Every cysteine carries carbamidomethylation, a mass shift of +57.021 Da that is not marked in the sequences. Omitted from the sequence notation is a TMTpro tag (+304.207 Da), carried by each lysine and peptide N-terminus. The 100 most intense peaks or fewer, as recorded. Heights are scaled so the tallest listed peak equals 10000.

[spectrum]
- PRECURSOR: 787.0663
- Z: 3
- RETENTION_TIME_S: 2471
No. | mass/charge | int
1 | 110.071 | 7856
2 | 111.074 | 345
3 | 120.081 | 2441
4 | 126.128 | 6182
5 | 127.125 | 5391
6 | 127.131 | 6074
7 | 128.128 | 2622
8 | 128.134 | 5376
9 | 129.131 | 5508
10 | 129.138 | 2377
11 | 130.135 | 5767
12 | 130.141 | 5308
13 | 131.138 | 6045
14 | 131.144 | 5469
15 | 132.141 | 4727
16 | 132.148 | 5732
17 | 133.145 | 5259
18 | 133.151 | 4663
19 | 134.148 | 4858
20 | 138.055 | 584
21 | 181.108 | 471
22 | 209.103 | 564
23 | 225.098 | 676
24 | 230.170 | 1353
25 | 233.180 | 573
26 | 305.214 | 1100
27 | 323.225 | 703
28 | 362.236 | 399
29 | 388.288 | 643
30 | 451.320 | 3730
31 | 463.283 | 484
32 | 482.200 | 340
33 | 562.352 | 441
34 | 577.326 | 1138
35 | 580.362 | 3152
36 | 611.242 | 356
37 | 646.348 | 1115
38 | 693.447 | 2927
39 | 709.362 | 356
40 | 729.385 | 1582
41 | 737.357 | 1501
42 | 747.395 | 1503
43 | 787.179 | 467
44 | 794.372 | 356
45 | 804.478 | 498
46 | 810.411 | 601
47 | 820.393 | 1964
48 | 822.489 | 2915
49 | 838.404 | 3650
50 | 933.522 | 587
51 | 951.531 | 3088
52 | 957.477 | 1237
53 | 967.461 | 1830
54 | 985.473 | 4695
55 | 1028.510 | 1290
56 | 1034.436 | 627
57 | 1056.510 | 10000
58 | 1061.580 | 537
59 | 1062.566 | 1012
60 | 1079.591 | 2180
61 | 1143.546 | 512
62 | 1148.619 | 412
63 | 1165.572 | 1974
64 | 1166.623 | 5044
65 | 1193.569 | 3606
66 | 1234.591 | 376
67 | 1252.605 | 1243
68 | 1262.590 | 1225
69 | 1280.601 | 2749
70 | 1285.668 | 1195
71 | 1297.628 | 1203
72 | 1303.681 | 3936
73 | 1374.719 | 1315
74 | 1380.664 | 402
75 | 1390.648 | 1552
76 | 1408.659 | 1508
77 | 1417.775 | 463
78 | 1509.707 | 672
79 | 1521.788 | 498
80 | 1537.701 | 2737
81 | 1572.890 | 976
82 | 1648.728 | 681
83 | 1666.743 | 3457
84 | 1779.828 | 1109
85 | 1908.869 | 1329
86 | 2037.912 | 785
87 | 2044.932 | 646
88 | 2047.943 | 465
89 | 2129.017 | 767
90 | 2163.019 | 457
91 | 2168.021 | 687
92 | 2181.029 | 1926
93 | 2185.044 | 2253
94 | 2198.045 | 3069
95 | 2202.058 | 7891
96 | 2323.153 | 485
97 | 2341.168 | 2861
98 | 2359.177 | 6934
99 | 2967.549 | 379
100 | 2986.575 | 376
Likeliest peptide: GTNCTFAHSQEELEK [99%]
Theoretical neutral mass: 2358.1771 Da | Precursor mass error: -0.0 ppm | Intensity explained: 84% | Cleavages seen: 14 of 14 | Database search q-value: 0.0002 | From protein: RING-type E3 ubiquitin transferase (Rc3h2, A6JET0) | Species: Rattus norvegicus | Residues whose order the peaks leave open: none
Peak annotations:
mz,ion
110.071,Imm-H
111.074,Imm-H isotope
120.081,Imm-F
126.128,reporter ion
127.125,reporter ion
127.131,reporter ion
128.128,reporter ion
128.134,reporter ion
129.131,reporter ion
129.138,reporter ion
130.135,reporter ion
130.141,reporter ion
131.138,reporter ion
131.144,reporter ion
132.141,reporter ion
132.148,reporter ion
133.145,reporter ion
133.151,reporter ion
134.148,reporter ion
181.108,internal-AH-CO
209.103,internal-AH
225.098,internal-HS
305.214,intact tag
362.236,b1
451.320,y1
463.283,b2
482.200,internal-HSQE
562.352,y2-H2O
577.326,b3
580.362,y2
693.447,y3
709.362,a4
737.357,b4
804.478,y4-H2O
810.411,a5
820.393,b5-H2O
822.489,y4
838.404,b5
933.522,y5-H2O
951.531,y5
957.477,a6
967.461,b6-H2O
985.473,b6
1028.510,a7
1056.510,b7
1061.580,y6-H2O
1062.566,y6-NH3
1079.591,y6
1148.619,y7-H2O
1165.572,a8
1166.623,y7
1193.569,b8
1252.605,a9
1262.590,b9-H2O
1280.601,b9
1285.668,y8-H2O
1303.681,y8
1374.719,y9
1380.664,a10
1390.648,b10-H2O
1408.659,b10
1509.707,a11
1521.788,y10
1537.701,b11
1648.728,b12-H2O
1666.743,b12
1779.828,b13
1908.869,b14
2359.177,precursor

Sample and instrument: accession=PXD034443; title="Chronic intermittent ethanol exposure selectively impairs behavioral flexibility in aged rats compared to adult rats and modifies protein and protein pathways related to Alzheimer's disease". Organism(s): Rattus norvegicus. Experimental condition: material: hippocampus; time: young adult (8 weeks old at start); tmt mix: ethanol gavage and water gavage rats; fraction: 17. The digest was prepared with trypsin. Source instrument: Q Exactive HF.